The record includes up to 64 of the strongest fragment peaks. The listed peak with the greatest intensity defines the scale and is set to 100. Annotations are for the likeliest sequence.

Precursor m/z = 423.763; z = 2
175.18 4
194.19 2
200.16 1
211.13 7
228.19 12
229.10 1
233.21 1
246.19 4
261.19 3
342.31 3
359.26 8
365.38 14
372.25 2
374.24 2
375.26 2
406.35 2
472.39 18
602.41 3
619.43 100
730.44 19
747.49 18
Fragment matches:
175.18 → y1 +R
246.19 → y2 +A
359.26 → y3 +L
472.39 → y4 +L
619.43 → y5 +F
747.49 → y6 +Q
374.24 → y6^2+
228.19 → b2 +VQ
342.31 → y3-NH3
602.41 → y5-NH3
730.44 → y6-NH3
211.13 → b2-NH3
200.16 → a2
Peptide: VQFLLAR
Probability correct: 99%
Formula: C40H67N11O9
Cleavages seen: 6 of 6
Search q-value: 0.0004
Neutral mass: 845.511 Da

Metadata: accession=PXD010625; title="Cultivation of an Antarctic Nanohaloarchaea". Cell pellet bead-beaten in RIPA buffer; proteins separated on 3-8% Tris-acetate gel, silver-stained, sliced by size range, reduced, alkylated, trypsin-digested in gel; nanoLC-MS/MS on Orbitrap Fusion Lumos. Recorded for this sample: run type: fraction series; organism: Candidatus Nanohaloarchaeum antarcticus with Halorubrum lacusprofundi (enrichment co-culture); material: cells (whole cell protein extract); extract: SDS-PAGE gel slice, in-gel trypsin digest; fraction: gel slice 95-175 kDa. Protein digestion was performed with trypsin. The mass spectrometer was Orbitrap Fusion Lumos. The fragment scans are low resolution (about ±0.5 m/z).